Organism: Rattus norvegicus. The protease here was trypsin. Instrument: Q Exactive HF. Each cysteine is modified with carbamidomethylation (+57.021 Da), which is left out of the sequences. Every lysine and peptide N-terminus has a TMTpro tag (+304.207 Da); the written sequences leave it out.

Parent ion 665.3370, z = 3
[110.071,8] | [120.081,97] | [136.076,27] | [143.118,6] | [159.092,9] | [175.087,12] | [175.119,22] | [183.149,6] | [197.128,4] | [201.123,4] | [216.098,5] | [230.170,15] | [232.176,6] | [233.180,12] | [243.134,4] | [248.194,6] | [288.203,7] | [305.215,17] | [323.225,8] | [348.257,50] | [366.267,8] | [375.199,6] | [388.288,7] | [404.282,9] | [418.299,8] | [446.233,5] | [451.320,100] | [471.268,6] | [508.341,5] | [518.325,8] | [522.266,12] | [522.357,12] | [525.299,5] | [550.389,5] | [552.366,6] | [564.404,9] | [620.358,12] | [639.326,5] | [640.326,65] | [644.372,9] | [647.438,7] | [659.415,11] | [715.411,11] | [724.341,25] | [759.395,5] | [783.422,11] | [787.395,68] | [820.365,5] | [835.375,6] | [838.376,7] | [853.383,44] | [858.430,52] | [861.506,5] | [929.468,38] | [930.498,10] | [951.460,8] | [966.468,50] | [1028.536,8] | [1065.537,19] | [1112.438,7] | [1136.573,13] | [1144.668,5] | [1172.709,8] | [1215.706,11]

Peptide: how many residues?
It contains 14 residues.

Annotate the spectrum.
120.081 immonium F; 136.076 immonium Y; 159.092 immonium W; 175.119 y1; 243.134 internal-LE; 305.215 cleaved tag; 375.199 y3; 522.266 y4; 525.299 b2; 640.326 b3; 724.341 y5; 759.395 a4; 787.395 b4; 835.375 y6-H2O; 853.383 y6; 858.430 b5; 929.468 b6; 966.468 y7; 1028.536 b7; 1065.537 y8; 1136.573 y9

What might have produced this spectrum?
{"GYDFAAVLEW(+15.99)FAER": "90%"}

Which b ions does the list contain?
b2, b3, b4, b5, b6 and b7.

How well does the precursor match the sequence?
Since the calculated m/z is 665.3375, the error works out to -0.7 ppm.

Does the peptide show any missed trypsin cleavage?
Missed sites: 0.

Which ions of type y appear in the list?
y1, y3, y4, y5, y6, y7, y8 and y9.